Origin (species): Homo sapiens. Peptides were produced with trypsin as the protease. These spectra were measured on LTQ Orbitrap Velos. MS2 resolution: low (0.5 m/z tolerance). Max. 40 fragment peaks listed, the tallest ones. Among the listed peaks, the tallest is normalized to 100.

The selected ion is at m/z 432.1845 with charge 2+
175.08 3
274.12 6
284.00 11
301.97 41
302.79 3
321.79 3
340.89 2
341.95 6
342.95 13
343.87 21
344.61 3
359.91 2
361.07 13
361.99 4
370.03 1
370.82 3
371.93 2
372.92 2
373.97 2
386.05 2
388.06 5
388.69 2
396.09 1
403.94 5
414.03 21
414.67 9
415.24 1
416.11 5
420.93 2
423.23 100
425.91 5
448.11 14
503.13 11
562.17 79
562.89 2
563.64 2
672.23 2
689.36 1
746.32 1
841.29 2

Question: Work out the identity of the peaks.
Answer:
mz,ion
175.08,y_1 +R
361.07,y_3 +GE
448.11,y_4 +S
562.17,y_5 +N
301.97,b_2 +DW
416.11,b_3 +N
503.13,b_4 +S
284.00,b_2-H2O
274.12,a_2
388.06,a_3
423.23,p-H2O²⁺
361.99,y_3+i

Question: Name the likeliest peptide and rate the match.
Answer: DWNSGER
Confidence in the match: high